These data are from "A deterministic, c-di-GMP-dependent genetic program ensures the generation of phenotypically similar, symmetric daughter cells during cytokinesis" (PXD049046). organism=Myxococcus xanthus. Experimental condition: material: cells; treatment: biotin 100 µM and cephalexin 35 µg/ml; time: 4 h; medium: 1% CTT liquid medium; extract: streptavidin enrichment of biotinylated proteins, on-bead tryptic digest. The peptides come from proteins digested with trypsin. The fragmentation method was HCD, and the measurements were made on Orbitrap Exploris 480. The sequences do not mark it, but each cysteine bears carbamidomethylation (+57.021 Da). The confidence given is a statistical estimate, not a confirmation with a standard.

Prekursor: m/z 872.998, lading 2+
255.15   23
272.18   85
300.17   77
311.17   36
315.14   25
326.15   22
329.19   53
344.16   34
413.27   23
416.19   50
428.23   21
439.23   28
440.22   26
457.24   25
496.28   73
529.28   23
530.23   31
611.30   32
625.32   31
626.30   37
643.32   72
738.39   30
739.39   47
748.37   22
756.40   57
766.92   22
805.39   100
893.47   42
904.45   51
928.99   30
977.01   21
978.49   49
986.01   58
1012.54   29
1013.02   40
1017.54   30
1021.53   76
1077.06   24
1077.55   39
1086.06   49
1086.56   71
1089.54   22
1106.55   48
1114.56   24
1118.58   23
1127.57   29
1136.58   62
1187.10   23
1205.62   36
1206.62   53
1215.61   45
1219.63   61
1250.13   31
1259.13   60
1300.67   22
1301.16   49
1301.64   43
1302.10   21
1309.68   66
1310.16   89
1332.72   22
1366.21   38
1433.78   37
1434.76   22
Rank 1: VLVTLLQTMQDLDKK
Certainty: fairly high
Modified residues: none
Calculated monoisotopic mass: 1743.9805 Da
Matched intensity: 12%
Backbone bonds with an ion: 7 of 14
Fragment ions: 413.27 [b4] | 439.23 [y7²⁺] | 766.92 [y13²⁺] | 978.49 [y8] | 1089.54 [y9-NH3] | 1106.55 [y9] | 1219.63 [y10] | 1332.72 [y11] | 1433.78 [y12]